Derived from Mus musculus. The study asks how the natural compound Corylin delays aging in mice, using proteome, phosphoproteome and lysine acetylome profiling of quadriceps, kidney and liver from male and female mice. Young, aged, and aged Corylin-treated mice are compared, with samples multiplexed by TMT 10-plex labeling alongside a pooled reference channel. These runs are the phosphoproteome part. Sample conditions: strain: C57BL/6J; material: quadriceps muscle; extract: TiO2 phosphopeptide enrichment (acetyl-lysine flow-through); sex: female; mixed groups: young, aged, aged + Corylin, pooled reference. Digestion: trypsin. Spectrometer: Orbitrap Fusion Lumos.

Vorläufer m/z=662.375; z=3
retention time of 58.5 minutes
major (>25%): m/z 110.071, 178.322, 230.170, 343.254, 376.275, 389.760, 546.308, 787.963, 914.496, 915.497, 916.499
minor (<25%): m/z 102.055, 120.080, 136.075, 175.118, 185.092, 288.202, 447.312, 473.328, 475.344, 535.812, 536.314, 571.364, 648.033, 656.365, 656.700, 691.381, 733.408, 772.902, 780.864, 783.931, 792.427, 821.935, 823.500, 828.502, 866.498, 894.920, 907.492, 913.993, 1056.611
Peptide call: (+229.16)-LVENTEYEFRVK(+229.16) (confident)
Modified residues: a TMT 6/10/11-plex tag on the N-terminus and a TMT 6/10/11-plex tag on K12
Chemical formula: C85[13C]8H147N19[15N]2O26
Theoretical neutral mass: 1984.1035 Da
Matched intensity: 52%
Protein: Titin (Ttn, A2ASS6)
Residues: 30397-30408
Protein's organism: Mus musculus
Measured neutral mass: 1984.103 Da
Fragment annotation: y1 +K(+229.16) 376.275; y2 +V 475.344; y4(2+) +FR 389.760; y6(2+) +YE 535.812; y11(2+) 821.935; b1 +(+229.16)-L 343.254; b3 +VE 571.364; b6 +NTE 915.497; prec-18(3+) 656.365; prec-17(3+) 656.700; E immonium 102.055; F immonium 120.080; Y immonium 136.075; cleaved tag 230.170; y6(2+)+i 536.314; b6+i 916.499